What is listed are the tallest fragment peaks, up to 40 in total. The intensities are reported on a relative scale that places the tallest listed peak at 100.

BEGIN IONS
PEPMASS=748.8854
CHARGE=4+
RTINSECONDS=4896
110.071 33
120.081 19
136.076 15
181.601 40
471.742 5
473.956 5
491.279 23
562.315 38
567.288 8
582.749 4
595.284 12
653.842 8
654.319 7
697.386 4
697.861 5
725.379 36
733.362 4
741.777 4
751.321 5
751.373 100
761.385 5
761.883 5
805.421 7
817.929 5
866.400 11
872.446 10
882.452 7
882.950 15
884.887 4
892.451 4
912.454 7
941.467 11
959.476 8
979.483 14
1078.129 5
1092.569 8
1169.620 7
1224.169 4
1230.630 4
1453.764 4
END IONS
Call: [TMTpro]-ADAYFSPIHSQLEHLLDPSSFTGR - almost certain, 99%
Mods: a TMTpro tag on the N-terminus | Elemental formula: C129[13C]7H203N33[15N]2O41 | Calculated mass: 2991.5051 Da | Mass error: +2.5 ppm | Intensity explained: 76% | Bond coverage: 16 of 23 | Source protein: Adenylosuccinate lyase (Adsl, P54822) | Taxon: Mus musculus | Order not fixed by the main ion series: A1-D2, P7-I8, S10-Q11, S20-R24
Peak labels: 110.071 imm(H), 120.081 imm(F), 136.076 imm(Y), 491.279 b(2), 562.315 b(3), 567.288 y(5), 653.842 b(9)^2, 654.319 y(6), 697.386 a(4), 725.379 b(4), 733.362 y(7)-18, 751.373 y(7), 761.385 b(11)^2, 761.883 b(11)^2 13C, 817.929 b(12)^2, 866.400 y(8), 872.446 b(5), 882.452 b(13)^2, 912.454 y(16)^2, 941.467 b(6)-18, 959.476 b(6), 979.483 y(9), 1092.569 y(10), 1169.620 b(8)

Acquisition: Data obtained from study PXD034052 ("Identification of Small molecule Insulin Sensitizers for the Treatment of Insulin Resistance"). Source species: Mus musculus. Recorded for this sample: multiplex: pooled TMTpro-16plex channels of mixed experimental conditions. For digestion, trypsin was used. Mass spectrometer: Orbitrap Eclipse. Fragmentation method: HCD.